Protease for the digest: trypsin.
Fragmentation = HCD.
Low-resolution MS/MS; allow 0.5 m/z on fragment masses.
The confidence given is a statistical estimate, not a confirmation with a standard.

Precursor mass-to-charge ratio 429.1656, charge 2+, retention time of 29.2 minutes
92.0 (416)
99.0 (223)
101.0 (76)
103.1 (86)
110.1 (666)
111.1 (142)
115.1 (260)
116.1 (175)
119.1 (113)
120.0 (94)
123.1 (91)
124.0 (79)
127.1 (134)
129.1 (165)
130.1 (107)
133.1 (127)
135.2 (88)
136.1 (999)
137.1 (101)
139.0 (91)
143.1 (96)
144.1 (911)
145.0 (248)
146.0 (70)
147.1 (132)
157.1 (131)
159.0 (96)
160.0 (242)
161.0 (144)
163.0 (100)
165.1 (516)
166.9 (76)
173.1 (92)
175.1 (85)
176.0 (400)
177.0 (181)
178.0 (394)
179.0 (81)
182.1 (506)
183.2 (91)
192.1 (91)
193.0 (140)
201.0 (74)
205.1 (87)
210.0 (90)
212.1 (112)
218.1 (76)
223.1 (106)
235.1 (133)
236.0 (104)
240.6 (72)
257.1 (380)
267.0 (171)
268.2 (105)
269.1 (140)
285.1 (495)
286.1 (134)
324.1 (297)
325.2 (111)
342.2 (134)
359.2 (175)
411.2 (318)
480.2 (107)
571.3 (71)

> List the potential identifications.
HFGC(cam)SSY
Certainty: 0.90

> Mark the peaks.
136.1 Imm-Y; 182.1 y1; 285.1 b2; 257.1 a2; 324.1 b3-H2O; 269.1 y2; 342.2 b3; 571.3 b5-H2O

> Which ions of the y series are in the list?
y1 and y2.